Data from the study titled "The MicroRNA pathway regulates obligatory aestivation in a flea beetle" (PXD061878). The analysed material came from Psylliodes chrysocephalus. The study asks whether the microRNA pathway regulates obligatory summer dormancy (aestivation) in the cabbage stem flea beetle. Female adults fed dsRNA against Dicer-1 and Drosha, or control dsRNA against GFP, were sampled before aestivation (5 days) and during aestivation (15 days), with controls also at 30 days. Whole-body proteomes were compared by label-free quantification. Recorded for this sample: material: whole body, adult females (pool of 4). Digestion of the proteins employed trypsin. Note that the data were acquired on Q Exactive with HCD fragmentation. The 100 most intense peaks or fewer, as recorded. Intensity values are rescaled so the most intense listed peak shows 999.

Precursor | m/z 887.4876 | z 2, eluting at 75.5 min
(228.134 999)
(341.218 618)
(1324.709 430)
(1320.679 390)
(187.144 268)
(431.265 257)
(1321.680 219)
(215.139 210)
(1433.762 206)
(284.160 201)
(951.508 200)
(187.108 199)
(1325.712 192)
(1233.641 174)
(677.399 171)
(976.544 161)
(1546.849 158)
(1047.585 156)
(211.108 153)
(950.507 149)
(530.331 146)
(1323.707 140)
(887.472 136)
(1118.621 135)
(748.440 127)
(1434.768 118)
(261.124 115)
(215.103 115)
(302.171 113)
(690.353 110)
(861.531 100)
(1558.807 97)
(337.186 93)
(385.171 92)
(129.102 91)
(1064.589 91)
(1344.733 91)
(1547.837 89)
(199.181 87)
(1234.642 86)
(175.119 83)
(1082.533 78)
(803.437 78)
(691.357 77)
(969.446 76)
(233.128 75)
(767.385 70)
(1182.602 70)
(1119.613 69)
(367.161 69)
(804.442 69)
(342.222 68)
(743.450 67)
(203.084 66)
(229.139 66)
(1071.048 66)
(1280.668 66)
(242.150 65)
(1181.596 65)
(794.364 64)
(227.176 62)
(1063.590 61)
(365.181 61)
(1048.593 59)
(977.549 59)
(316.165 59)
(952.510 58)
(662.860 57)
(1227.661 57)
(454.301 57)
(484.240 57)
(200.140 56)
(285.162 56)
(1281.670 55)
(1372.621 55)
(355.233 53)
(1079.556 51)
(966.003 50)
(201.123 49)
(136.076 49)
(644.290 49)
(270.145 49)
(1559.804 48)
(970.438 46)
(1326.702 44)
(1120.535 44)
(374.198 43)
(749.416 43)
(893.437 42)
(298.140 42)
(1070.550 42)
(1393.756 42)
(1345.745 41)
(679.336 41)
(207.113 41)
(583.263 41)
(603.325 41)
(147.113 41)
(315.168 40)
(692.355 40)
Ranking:
- VQLLSDAADLAFVGNLK, probability 99%
Modifications: none
Chemical formula: C80H132N20O25
Calculated monoisotopic mass: 1772.9672 Da
Protein match: Aminopeptidase (PSYICH_LOCUS12343, A0A9P0GDV7)
Location: 607-623
Protein's organism: Psylliodes chrysocephalus
Order not shown by the fragments: V1-Q2, D9-L10, G14-L16
Annotated peaks:
129.102	y1-H2O
147.113	y1
199.181	internal-LL-CO
200.140	a2
201.123	internal-LS
211.108	b2-NH3
227.176	internal-LL
228.134	b2
229.139	b2 isotope
242.150	internal-QL
341.218	b3
342.222	b3 isotope
355.233	internal-QLL
431.265	y4
454.301	b4
530.331	y5
677.399	y6
748.440	y7
976.544	y9
977.549	y9 isotope
1047.585	y10
1048.593	y10 isotope
1118.621	y11
1233.641	y12
1234.642	y12 isotope
1320.679	y13
1321.680	y13 isotope
1433.762	y14
1434.768	y14 isotope
1546.849	y15